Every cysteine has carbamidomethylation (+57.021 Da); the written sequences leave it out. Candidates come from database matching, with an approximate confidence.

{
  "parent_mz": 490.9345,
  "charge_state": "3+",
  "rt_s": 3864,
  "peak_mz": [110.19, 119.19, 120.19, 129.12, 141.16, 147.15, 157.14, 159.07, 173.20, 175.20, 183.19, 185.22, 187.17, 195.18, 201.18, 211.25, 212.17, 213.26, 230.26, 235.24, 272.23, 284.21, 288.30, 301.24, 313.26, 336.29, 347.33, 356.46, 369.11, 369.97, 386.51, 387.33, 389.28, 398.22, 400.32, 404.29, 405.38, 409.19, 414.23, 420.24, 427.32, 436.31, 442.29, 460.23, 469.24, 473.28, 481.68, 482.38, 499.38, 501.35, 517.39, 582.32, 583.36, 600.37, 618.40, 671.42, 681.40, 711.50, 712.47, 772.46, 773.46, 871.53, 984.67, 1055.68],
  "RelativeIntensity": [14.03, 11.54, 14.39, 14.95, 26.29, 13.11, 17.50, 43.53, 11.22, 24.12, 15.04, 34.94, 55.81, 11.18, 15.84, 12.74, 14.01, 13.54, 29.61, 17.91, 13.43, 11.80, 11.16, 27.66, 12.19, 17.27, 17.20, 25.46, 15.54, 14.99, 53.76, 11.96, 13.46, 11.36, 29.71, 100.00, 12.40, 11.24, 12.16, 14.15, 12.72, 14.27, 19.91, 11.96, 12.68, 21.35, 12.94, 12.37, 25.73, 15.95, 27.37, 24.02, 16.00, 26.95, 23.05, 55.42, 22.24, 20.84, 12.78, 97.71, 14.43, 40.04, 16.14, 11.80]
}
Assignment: no peptide assigned
Neutral mass: 1469.782 Da

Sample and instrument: Recorded for this sample: organism: Salmonella enterica serovar Typhimurium; material: cells; medium: M9CA medium with glucose. Protease: trypsin. Mass spectrometer used: Orbitrap Fusion Lumos. Fragment m/z values are accurate only to about 0.5.